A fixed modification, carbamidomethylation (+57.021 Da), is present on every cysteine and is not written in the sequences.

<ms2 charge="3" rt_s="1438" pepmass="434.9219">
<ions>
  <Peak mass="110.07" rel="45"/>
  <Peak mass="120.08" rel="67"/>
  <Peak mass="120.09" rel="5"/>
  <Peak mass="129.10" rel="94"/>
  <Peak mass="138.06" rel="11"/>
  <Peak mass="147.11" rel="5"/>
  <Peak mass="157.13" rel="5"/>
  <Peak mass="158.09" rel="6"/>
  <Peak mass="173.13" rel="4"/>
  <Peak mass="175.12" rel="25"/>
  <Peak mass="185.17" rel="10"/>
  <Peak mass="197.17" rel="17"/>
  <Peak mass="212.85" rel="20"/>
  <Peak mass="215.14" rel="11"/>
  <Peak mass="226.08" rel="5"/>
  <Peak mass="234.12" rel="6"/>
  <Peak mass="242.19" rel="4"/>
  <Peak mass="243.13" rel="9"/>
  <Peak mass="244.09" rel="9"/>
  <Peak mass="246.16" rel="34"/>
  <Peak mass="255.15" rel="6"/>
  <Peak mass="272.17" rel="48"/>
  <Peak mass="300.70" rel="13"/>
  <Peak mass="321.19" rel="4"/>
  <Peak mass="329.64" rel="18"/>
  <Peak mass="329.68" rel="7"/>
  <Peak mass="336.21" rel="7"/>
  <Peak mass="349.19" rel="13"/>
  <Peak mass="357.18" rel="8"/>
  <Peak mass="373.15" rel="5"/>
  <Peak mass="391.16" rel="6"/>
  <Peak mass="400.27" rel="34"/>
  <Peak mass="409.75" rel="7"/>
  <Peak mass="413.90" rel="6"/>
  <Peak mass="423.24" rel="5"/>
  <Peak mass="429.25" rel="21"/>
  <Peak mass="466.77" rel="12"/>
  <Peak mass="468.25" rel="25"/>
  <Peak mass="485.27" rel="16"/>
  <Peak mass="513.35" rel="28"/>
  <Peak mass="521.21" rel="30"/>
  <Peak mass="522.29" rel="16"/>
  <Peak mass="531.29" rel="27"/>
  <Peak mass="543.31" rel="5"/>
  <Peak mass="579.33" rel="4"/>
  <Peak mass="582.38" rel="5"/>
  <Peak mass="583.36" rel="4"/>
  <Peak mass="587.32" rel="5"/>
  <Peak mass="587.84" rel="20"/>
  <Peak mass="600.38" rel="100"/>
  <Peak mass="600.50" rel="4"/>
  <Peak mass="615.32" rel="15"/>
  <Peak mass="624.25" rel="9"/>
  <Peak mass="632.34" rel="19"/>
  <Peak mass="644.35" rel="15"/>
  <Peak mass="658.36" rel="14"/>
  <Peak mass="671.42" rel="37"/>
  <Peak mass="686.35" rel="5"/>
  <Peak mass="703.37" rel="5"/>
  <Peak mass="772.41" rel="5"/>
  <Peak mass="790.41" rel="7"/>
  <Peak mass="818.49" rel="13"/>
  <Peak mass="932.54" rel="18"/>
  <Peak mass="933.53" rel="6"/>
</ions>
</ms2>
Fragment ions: y1 +R 175.12; y2 +P 272.17; y3 +K 400.27; y4 +L 513.35; y5 +S 600.38; y5++ 300.70; y6 +A 671.42; y6++ 336.21; y7 +F 818.49; y7++ 409.75; y8 +N 932.54; y8++ 466.77; y9++ +E 531.29; y10++ +I 587.84; b2 +KI 242.19; b4 +EN 485.27; b5 +F 632.34; b6 +A 703.37; b7 +S 790.41; y1-NH3 158.09; y2-NH3 255.15; y5-H2O 582.38; y5-NH3 583.36; y9-H2O++ 522.29; y10-NH3++ 579.33; b4-NH3 468.25; b5-NH3 615.32; b6-NH3 686.35; b7-H2O 772.41; p-NH3+++ 429.25; IE-CO internal 215.14; EN-H2O internal 226.08; IE internal 243.13; EN internal 244.09; IEN internal 357.18; ENF-H2O internal 373.15; ENF internal 391.16; Imm-F 120.08
Rank 1: KIENFASLKPR
Match probability: 0.99
Competing matches: none
Molecular formula: C59H99N17O16; Calculated monoisotopic mass: 1301.7456 Da; Precursor error: -1.3 ppm; Organism: Danio rerio

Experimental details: Taxonomy: Danio rerio. Experimental condition: material: gastrointestinal tract. enzyme=trypsin. The measurements used Q Exactive HF as the mass spectrometer and HCD for fragmentation.